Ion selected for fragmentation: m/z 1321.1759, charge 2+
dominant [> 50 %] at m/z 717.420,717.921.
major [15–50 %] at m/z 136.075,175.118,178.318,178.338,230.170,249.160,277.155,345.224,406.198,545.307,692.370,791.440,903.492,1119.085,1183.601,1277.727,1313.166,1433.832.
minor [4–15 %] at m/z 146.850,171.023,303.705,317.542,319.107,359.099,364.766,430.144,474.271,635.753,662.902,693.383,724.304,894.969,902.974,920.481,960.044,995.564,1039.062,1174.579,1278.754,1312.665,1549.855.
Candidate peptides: {"YLEC[Carbamidomethyl]SALQQDGVK[TMT6plex]EVFAEAVR": "secure"}
PTMs: carbamidomethylation on C4 and a TMT 6/10/11-plex tag on K13; Mass error: -1.8 ppm; Cleavages seen: 12 of 20; Source protein: Rho-related GTP-binding protein RhoG (RHOG, P84095); Position in protein: 154-174; Organism: Homo sapiens; Neutral mass: 2640.337 Da; Stretches of unproven order: Y1-L2, C4-A6, L7-D10, G11-V12, A19-V20
Fragment matches:
175.118,y1
345.224,y3
474.271,y4
545.307,y5
692.370,y6
791.440,y7
920.481,y8
1277.727,y9
1433.832,y11
717.420,y11²⁺
277.155,b2
406.198,b3
724.304,b6
1174.579,y19-NH3²⁺
249.160,a2
1312.665,precursor-NH3²⁺
319.107,int(C[Carbamidomethyl]SA)
136.075,immonium Y
230.170,tag ion
717.921,y11²⁺ iso1
1313.166,precursor-NH3²⁺ iso1

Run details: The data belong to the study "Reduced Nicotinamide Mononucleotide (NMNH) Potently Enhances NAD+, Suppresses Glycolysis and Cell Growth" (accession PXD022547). The sample originates from Homo sapiens. The proteins underwent trypsin digestion. Setup: Orbitrap Fusion Lumos, HCD.